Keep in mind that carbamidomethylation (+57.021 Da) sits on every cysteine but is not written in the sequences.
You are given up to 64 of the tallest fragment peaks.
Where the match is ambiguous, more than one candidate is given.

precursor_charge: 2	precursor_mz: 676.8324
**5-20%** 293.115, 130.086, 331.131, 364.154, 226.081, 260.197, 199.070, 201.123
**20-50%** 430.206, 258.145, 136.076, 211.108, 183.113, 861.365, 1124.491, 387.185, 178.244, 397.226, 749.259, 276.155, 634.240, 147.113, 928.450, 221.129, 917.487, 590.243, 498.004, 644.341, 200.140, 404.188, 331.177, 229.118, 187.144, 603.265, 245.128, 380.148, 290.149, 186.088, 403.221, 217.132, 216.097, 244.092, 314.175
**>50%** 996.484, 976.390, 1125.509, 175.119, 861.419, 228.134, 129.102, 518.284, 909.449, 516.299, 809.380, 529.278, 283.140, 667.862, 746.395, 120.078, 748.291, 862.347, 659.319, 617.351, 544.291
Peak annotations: y1 (147.113); y2 (276.155); y4 (518.284); y5 (617.351); y6 (746.395); y7 (909.449); y8 (996.484); y9 (1125.509); b2 (228.134); y1-H2O (129.102); y1-NH3 (130.086); y2-H2O (258.145); y3-H2O (387.185); b2-NH3 (211.108); b5-NH3 (590.243); a2 (200.140); int(ESY) (380.148); immonium Y (136.076)
Peptide candidates:
- LNESYEVIEEK [firm, 99%]
Monoisotopic mass: 1351.6507 Da
Error: -0.4 ppm
Intensity explained: 34%
Bonds covered: 8 of 10
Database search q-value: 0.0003
Precursor neutral mass: 1351.650 Da
Residues the ladder does not order: L1-N2, I8-E9

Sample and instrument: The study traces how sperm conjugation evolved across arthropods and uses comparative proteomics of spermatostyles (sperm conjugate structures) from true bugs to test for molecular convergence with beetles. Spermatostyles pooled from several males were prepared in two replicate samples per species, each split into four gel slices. Digested with trypsin. Source instrument: Orbitrap Fusion Lumos.